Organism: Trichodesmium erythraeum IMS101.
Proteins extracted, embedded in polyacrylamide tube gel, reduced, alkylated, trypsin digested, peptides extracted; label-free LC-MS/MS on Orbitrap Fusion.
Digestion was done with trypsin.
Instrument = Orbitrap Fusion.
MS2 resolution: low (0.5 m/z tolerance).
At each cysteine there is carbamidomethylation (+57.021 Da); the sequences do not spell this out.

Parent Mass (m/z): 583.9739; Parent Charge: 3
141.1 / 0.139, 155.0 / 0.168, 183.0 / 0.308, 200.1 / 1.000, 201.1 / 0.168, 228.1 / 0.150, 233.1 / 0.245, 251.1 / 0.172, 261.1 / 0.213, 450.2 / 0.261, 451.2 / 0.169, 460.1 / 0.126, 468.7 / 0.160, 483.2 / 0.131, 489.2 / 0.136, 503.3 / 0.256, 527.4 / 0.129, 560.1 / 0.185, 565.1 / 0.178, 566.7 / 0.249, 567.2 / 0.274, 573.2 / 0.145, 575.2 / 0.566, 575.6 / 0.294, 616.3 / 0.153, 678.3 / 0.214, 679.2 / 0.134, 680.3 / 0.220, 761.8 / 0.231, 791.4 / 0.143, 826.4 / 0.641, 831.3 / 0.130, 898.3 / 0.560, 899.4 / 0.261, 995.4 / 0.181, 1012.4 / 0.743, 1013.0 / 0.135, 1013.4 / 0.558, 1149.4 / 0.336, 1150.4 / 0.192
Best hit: NILFIHNGYIDQFR, probability 99%
Mods: none | Chemical formula: C82H120N22O21 | Calculated monoisotopic mass: 1748.8998 Da | Precursor error: +0.0 ppm | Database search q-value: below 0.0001 | From protein: Glutamine amidotransferase type-2 domain-containing protein (Tery_2254, Q112U1) | Species: Trichodesmium erythraeum | Observed mass: 1748.900 Da | Residues the ladder does not order: N1-I2, L3-I5, G8-Y9, Q12-R14
Interpreted peaks: 200.1 (a2), 228.1 (b2), 450.2 (y3), 565.1 (y4), 566.7 (y9-NH3 2+ or y9-H2O 2+), 575.2 (y9 2+), 678.3 (y5), 761.8 (y12 2+), 898.3 (y7), 899.4 (y7 M+1), 995.4 (y8-NH3), 1012.4 (y8), 1149.4 (y9), 1150.4 (y9 M+1)